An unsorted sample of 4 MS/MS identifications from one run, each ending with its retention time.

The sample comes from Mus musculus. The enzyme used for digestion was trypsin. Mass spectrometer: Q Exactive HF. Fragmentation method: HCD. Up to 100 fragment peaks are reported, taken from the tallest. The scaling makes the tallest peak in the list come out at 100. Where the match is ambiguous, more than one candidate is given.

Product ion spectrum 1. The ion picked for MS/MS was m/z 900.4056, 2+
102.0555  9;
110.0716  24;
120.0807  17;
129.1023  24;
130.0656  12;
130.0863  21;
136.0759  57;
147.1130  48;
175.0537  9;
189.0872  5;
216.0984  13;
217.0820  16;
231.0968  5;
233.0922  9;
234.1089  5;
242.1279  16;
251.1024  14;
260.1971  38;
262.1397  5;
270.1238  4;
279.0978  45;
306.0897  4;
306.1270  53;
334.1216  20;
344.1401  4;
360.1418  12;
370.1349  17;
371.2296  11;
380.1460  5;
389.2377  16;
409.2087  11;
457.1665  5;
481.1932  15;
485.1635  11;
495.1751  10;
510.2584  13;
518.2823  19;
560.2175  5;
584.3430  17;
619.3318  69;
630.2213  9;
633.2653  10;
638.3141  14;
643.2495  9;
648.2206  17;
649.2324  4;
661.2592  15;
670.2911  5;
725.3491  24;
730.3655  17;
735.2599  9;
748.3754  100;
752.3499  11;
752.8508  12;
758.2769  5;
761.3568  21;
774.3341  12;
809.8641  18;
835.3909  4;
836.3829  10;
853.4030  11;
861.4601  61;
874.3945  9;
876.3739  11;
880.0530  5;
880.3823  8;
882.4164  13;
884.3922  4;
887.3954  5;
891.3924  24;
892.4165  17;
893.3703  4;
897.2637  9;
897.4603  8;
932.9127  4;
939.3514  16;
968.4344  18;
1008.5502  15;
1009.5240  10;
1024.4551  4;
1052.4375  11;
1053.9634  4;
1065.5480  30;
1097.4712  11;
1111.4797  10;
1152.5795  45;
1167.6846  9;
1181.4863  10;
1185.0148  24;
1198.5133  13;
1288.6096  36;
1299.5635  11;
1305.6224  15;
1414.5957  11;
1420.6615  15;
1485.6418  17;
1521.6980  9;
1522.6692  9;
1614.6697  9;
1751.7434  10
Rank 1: YDTDH(ox)SGFIETEELK [90%]
Marked peaks: 748.3754 -> y6, 619.3318 -> y5, 861.4601 -> y7, 136.0759 -> imm(Y), 147.1130 -> y1, 279.0978 -> b2, 1152.5795 -> y10, 260.1971 -> y2, 1288.6096 -> y11-NH3, 1065.5480 -> y9, 129.1023 -> y1-H2O, 110.0716 -> imm(H), 891.3924 -> precursor-H2O++, 130.0863 -> y1-NH3, 761.3568 -> y13++, 518.2823 -> y4, 809.8641 -> y14-H2O++, 730.3655 -> y6-H2O, 370.1349 -> int. TDH(ox), 648.2206 -> b5, 120.0807 -> imm(F), 389.2377 -> y3, 217.0820 -> int. DT, 939.3514 -> b8, 1420.6615 -> y12, 1305.6224 -> y11, 251.1024 -> a2, 752.8508 -> y13-NH3++, 360.1418 -> int. ETE, 371.2296 -> y3-H2O, 1052.4375 -> b9, 752.3499 -> y13-H2O++, 485.1635 -> int. DTDH(ox), 1181.4863 -> b10, 495.1751 -> b4, 1521.6980 -> y13, 102.0555 -> imm(E), 735.2599 -> b6, 630.2213 -> b5-H2O, 231.0968 -> int. ET, 189.0872 -> int. DT-CO, 380.1460 -> b3, 457.1665 -> int. TDH(ox)S
Elution time: 71.0 minutes

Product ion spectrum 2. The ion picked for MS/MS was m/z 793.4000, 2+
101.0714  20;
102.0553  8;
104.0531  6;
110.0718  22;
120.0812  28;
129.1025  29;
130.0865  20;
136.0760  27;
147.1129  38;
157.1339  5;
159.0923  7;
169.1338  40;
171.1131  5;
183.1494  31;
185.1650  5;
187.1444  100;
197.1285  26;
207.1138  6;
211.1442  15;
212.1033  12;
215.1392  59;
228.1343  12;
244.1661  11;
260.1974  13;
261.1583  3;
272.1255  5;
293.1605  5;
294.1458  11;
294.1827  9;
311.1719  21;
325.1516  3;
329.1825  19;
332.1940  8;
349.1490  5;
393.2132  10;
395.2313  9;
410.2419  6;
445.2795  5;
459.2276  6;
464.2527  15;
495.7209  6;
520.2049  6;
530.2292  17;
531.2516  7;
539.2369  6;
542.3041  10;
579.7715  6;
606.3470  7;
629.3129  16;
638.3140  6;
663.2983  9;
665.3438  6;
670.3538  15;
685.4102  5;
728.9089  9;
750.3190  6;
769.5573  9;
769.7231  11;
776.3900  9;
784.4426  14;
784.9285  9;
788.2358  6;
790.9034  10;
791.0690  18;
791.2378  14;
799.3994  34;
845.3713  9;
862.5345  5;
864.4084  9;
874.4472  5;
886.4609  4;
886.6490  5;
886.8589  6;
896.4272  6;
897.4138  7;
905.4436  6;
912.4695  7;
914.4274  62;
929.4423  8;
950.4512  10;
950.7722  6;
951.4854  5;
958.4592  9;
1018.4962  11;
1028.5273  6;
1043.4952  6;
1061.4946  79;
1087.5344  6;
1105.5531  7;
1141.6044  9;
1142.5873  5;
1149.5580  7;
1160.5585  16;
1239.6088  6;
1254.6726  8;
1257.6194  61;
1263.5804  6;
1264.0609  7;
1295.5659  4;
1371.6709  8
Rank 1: TLNPVFN(deam)EQFTFK [99%]
Marked peaks: 187.1444 -> a2, 1061.4946 -> y8, 914.4274 -> y7, 1257.6194 -> y10, 215.1392 -> b2, 147.1129 -> y1, 799.3994 -> y6, 129.1025 -> y1-H2O, 120.0812 -> imm(F), 197.1285 -> b2-H2O, 311.1719 -> b3-H2O, 130.0865 -> y1-NH3, 101.0714 -> imm(Q), 329.1825 -> b3, 1160.5585 -> y9, 629.3129 -> y10++, 670.3538 -> y5, 228.1343 -> int. LN, 212.1033 -> int. NP, 542.3041 -> y4, 294.1827 -> y2, 395.2313 -> y3, 1371.6709 -> y11, 102.0553 -> imm(E), 531.2516 -> y8++, 1239.6088 -> y10-H2O, 520.2049 -> int. FN(deam)EQ, 459.2276 -> int. PVFN(deam)
Elution time: 95.3 minutes

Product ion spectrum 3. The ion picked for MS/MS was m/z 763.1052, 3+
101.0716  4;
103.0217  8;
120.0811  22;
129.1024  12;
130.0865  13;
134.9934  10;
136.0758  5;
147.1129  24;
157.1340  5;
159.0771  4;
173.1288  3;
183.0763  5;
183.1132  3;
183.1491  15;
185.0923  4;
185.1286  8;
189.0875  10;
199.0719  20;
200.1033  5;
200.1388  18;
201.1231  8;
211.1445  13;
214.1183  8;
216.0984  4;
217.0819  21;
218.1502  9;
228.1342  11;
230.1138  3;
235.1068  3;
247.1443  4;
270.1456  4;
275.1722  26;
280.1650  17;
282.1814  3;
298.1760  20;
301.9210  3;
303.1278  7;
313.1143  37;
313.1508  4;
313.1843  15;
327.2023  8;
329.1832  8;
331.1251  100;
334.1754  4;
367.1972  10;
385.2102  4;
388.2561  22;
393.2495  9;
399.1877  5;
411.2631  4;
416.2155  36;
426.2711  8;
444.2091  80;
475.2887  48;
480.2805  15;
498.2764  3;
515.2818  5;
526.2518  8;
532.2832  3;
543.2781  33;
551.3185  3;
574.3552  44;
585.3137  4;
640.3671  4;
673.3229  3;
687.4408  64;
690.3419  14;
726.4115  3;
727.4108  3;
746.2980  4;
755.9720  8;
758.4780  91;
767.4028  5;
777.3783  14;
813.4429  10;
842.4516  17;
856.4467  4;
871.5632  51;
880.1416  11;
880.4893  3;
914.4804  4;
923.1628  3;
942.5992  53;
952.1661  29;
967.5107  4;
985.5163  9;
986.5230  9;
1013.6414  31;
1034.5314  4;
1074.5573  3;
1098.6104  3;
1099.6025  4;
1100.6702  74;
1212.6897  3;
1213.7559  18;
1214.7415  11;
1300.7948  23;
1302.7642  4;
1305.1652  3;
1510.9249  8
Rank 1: DTNIVFSPLSISAALALVSLGAK [90%]; else DTNIVFSPLSISAALAIVSLGAK [10%]
Marked peaks (first sequence): 331.1251 -> b3, 758.4780 -> y8, 444.2091 -> b4, 1100.6702 -> y12, 687.4408 -> y7, 942.5992 -> y10, 871.5632 -> y9, 475.2887 -> y5, 574.3552 -> y6, 313.1143 -> b3-H2O, 416.2155 -> a4, 543.2781 -> b5, 1013.6414 -> y11, 275.1722 -> y3, 147.1129 -> y1, 1300.7948 -> y14, 120.0811 -> imm(F), 388.2561 -> y4, 217.0819 -> b2, 298.1760 -> int. SPL, 199.0719 -> b2-H2O, 1213.7559 -> y13, 200.1388 -> y2-H2O, 280.1650 -> int. SPL-H2O, 183.1491 -> int. PL-CO, 690.3419 -> b6, 777.3783 -> b7, 211.1445 -> int. PL, 130.0865 -> y1-NH3, 129.1024 -> y1-H2O, 228.1342 -> int. NI, 189.0875 -> a2, 218.1502 -> y2, 329.1832 -> int. TNI, 1510.9249 -> y16, 201.1231 -> y2-NH3, 526.2518 -> b5-NH3, 327.2023 -> int. NIV, 185.1286 -> int. AL, 755.9720 -> y16++, 303.1278 -> a3, 157.1340 -> int. AL-CO, 515.2818 -> a5, 334.1754 -> int. VFS, 247.1443 -> int. VF, 216.0984 -> int. TN, 411.2631 -> int. PLSI, 385.2102 -> int. SPLS, 185.0923 -> int. SP, 159.0771 -> int. SA, 1074.5573 -> b10, 235.1068 -> int. FS, 673.3229 -> b6-NH3, 230.1138 -> int. SAA
Elution time: 106.9 minutes

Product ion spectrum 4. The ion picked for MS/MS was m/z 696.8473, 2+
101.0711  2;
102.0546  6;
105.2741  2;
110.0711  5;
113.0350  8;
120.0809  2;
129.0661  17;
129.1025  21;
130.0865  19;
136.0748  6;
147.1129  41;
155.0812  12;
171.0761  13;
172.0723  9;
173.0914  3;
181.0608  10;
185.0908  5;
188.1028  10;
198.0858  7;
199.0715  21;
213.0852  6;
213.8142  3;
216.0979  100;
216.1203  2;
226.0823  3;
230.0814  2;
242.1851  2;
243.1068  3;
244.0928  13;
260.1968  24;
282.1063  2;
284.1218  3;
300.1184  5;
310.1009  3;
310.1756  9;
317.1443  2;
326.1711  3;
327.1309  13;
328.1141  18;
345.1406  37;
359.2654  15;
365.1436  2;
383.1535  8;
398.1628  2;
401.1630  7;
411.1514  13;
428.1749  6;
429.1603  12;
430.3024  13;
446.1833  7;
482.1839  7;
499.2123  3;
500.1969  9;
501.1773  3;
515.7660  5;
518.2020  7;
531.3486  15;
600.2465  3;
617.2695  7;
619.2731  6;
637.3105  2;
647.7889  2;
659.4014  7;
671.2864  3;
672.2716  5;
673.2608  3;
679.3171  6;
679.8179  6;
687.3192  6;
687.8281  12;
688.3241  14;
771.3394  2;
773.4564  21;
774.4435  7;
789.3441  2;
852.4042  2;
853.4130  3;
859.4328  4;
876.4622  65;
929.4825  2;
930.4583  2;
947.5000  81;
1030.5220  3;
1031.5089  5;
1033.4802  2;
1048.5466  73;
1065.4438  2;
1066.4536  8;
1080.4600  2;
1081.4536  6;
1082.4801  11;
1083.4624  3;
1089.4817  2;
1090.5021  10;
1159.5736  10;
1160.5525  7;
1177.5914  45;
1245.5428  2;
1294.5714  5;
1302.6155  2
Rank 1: TNETACNQTAVIK [99%]
Marked peaks: 216.0979 -> b2, 947.5000 -> y9, 1048.5466 -> y10, 876.4622 -> y8, 1177.5914 -> y11, 147.1129 -> y1, 345.1406 -> b3, 260.1968 -> y2, 129.1025 -> y1-H2O, 773.4564 -> y7, 199.0715 -> b2-NH3, 130.0865 -> y1-NH3, 328.1141 -> b3-NH3, 359.2654 -> y3, 531.3486 -> y5, 688.3241 -> precursor-NH3++, 430.3024 -> y4, 244.0928 -> int. NE, 327.1309 -> b3-H2O, 429.1603 -> b4-NH3, 155.0812 -> int. TA-H2O, 188.1028 -> a2, 1159.5736 -> y11-H2O, 500.1969 -> b5-NH3, 198.0858 -> b2-H2O, 446.1833 -> b4, 1160.5525 -> y11-NH3, 428.1749 -> b4-H2O, 102.0546 -> imm(E), 515.7660 -> y10-H2O++, 859.4328 -> y8-NH3, 226.0823 -> int. NE-H2O, 243.1068 -> int. NQ, 499.2123 -> b5-H2O, 173.0914 -> int. TA, 929.4825 -> y9-H2O, 317.1443 -> a3, 637.3105 -> y12-H2O++, 242.1851 -> y2-H2O, 101.0711 -> imm(Q)
Elution time: 36.8 minutes